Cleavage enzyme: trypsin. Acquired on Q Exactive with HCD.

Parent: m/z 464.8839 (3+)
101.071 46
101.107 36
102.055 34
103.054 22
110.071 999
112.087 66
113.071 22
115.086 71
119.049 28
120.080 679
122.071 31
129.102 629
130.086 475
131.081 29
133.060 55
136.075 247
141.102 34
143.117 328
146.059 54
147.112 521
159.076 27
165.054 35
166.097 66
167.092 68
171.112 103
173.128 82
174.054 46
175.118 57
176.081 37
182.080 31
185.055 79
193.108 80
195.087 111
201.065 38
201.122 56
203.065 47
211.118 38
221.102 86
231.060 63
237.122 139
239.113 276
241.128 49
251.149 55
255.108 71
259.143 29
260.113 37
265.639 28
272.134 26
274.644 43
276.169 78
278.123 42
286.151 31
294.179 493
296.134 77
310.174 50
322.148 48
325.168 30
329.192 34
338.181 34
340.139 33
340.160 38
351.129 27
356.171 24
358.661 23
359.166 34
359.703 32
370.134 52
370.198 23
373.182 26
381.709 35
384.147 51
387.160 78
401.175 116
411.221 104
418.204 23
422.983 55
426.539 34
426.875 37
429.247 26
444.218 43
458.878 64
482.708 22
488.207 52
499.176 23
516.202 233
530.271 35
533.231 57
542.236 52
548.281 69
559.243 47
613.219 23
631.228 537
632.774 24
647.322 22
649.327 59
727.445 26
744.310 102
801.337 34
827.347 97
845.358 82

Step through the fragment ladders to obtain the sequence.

Precursor record: m/z 464.8839 | charge 3+ | neutral mass 1391.630 Da.

y series, C-terminal end first, starting from the mass of water plus a proton (19.018):
y1 147.112: +128.094 = K
y2 310.174: +163.062 = Y
y3 411.221: +101.047 = T
y4 548.281: +137.060 = H
y5 649.327: +101.046 = T
Going from the last y ion to the whole peptide (MH+): 743.31 = residues left unassigned

We read the b series from the N-terminus, starting from a proton (1.007):
b2 231.060: +230.053 = a mass that would fit D + D
b3 387.160: +156.100 = R
b4 516.202: +129.042 = E
b5 631.228: +115.026 = D
b6 744.310: +113.082 = L/I
b7 845.358: +101.048 = T

These steps get as far as {230.053}REDLTHTYK, leaving the gaps open. L is written for L/I.

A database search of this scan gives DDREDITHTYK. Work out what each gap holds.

The gap of 230.053 is DD, calculated 230.054.
Whole peptide: calculated 1391.632 Da, measured 1391.630.

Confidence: near certain
Annotated peaks: {"imm K": 101.107, "imm E": 102.055, "imm H": 110.071, "imm R-NH3": 112.087, "y1-H2O": 129.102, "y1-NH3": 130.086, "imm Y": 136.075, "y1": 147.112, "a2": 203.065, "internal TH-CO": 211.118, "internal TH-H2O": 221.102, "b2": 231.060, "internal TH": 239.113, "y4-H2O++": 265.639, "internal DR": 272.134, "y4++": 274.644, "internal RE": 286.151, "y2": 310.174, "internal THT-H2O": 322.148, "y5++": 325.168, "internal THT": 340.160, "a3": 359.166, "b3-NH3": 370.134, "y6++": 381.709, "b3": 387.160, "internal DRE": 401.175, "y3": 411.221, "y10+++": 426.539, "y10+++ M+1": 426.875, "parent-H2O+++": 458.878, "b8-H2O++": 482.708, "a4": 488.207, "b4-NH3": 499.176, "b4": 516.202, "y4-H2O": 530.271, "b9-H2O++": 533.231, "b9++": 542.236, "y4": 548.281, "b5-H2O": 613.219, "b5": 631.228, "y5": 649.327, "b6": 744.310, "b7-H2O": 827.347, "b7": 845.358}